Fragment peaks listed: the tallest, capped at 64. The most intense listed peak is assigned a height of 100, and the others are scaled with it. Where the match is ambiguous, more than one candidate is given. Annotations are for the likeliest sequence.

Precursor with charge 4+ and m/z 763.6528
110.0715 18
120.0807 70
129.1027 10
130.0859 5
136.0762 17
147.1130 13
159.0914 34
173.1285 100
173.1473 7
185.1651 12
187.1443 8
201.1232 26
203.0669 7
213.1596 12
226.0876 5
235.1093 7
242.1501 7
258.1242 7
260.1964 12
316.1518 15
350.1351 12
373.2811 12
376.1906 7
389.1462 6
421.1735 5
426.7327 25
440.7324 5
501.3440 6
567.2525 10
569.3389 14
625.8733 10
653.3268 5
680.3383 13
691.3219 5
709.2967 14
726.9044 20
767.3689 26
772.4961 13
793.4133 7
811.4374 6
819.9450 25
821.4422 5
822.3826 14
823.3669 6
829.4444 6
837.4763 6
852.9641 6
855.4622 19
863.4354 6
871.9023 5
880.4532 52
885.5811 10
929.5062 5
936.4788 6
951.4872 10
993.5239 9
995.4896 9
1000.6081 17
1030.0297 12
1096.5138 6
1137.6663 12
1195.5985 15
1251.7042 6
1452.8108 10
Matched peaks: {"a(2)": 173.13, "immonium F": 120.08, "b(8)": 880.45, "immonium W": 159.09, "b(2)": 201.12, "b(7)": 767.37, "y(14)^2+": 819.95, "y(13)^2+": 726.90, "y(15)^2+": 855.46, "immonium H": 110.07, "y(9)": 1000.61, "b(11)": 1195.60, "b(3)": 316.15, "y(10)^2+": 569.34, "y(1)": 147.11, "y(7)": 772.50, "int. SDF": 350.14, "y(18)^2+": 1030.03, "y(10)": 1137.67, "y(2)": 260.20, "y(3)": 373.28, "y(8)": 885.58, "y(1)-18": 129.10, "y(13)": 1452.81, "y(11)^2+": 625.87, "b(9)": 993.52, "y(3)^2+": 187.14, "int. LQ": 242.15, "int. AW": 258.12, "int. SD": 203.07, "y(4)": 501.34, "int. WSD": 389.15, "y(14)-17^2+": 811.44, "b(8)-17": 863.44, "b(6)": 653.33, "y(1)-17": 130.09, "b(8)^2+": 440.73, "int. SDFA": 421.17}
Peptide: SLDLSHNLISDFAWSDLHN[+0.9840]LSALQLLK
Confidence: secure
Modified residues: deamidation on N19; Explained intensity: 74%; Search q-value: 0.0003; From protein: Immunoglobulin superfamily containing leucine-rich repeat protein (ISLR, O14498); Location: 102-128; Neutral mass: 3050.582 Da; Residues the ladder does not order: S1-L2, L4-H6, S10-D11, S15-D16, S21-L23

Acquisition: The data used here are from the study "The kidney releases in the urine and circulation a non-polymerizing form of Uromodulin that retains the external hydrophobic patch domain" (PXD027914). The analysed material came from Homo sapiens. enzyme=trypsin. The technique used to fragment the peptides was HCD.